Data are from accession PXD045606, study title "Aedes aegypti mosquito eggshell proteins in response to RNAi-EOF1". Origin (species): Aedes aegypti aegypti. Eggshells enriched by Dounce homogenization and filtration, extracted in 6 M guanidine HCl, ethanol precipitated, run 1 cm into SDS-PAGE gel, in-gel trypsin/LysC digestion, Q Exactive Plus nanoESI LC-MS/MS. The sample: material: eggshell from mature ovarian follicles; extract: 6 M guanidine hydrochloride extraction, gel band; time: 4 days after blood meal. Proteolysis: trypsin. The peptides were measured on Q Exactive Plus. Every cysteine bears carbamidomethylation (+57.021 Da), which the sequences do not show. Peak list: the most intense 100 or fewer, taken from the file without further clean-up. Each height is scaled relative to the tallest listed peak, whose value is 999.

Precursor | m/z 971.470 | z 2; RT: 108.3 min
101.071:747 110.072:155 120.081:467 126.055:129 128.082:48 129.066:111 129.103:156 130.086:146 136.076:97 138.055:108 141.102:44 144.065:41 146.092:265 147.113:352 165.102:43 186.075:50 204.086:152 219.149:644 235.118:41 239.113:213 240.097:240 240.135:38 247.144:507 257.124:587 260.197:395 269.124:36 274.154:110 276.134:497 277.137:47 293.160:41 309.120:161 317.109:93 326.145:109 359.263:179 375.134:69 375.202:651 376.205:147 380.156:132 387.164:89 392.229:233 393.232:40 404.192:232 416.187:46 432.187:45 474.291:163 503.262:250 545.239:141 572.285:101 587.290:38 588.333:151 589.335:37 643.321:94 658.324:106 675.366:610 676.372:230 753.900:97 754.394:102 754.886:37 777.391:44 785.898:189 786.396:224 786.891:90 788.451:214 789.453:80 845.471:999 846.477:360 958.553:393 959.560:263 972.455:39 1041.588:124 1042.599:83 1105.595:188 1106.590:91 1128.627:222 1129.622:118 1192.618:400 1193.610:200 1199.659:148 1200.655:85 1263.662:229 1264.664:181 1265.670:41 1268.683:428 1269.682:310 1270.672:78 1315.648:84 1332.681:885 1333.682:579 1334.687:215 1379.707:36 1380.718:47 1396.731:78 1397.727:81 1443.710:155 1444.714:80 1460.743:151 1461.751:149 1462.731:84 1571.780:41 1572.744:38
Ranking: {"VFQQCSSM[+15.9949]LGLSNDVLK": 0.99}
Chemical formula: C82H136N22O28S2 | Theoretical neutral mass: 1940.9336 Da | Matched intensity: 56% | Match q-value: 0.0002 | From protein: AAEL003315-PA (AaeL_AAEL003315, Q17FS2) | Taxon: Aedes aegypti | Order not shown by the fragments: V1-F2, C5-S6
Interpreted peaks: [(147.11, "y1"), (260.20, "y2"), (359.26, "y3"), (474.29, "y4"), (588.33, "y5"), (675.37, "y6"), (788.45, "y7"), (845.47, "y8"), (958.55, "y9"), (1105.60, "y10"), (1192.62, "y11"), (247.14, "b2"), (375.20, "b3"), (503.26, "b4"), (129.10, "y1-H2O"), (130.09, "y1-NH3"), (1041.59, "y10-CH4SO"), (1128.63, "y11-CH4SO"), (219.15, "a2"), (257.12, "internal-QQ"), (276.13, "internal-FQ"), (317.11, "internal-SND"), (404.19, "internal-FQQ"), (101.07, "Imm-Q"), (120.08, "Imm-F"), (277.14, "internal-FQ isotope"), (376.21, "b3 isotope"), (589.34, "y5 isotope"), (676.37, "y6 isotope"), (789.45, "y7 isotope"), (846.48, "y8 isotope"), (959.56, "y9 isotope"), (1042.60, "y10-CH4SO isotope"), (1106.59, "y10 isotope"), (1129.62, "y11-CH4SO isotope")]